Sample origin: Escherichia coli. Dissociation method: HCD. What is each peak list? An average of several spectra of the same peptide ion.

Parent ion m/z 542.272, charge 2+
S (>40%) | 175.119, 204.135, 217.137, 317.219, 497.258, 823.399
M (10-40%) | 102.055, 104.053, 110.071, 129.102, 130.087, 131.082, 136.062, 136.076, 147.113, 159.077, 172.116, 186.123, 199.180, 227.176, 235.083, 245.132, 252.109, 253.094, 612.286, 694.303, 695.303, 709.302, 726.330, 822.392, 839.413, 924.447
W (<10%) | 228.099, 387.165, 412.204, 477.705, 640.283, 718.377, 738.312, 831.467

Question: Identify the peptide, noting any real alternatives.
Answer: MLLNN[Deamidated]GHQR - 98%

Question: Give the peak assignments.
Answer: {"y(1)+": 175.119, "y(4)+": 497.258, "y(5)+": 612.286, "y(6)+": 726.330, "y(7)+": 839.413, "b(2)+": 245.132, "y(6)-NH3+": 709.302, "y(7)-NH3+": 822.392, "a(2)+": 217.137, "internal LL-CO": 199.180, "internal LL": 227.176, "immonium M": 104.053, "immonium H": 110.071}

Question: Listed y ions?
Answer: y1, y4, y5, y6 and y7.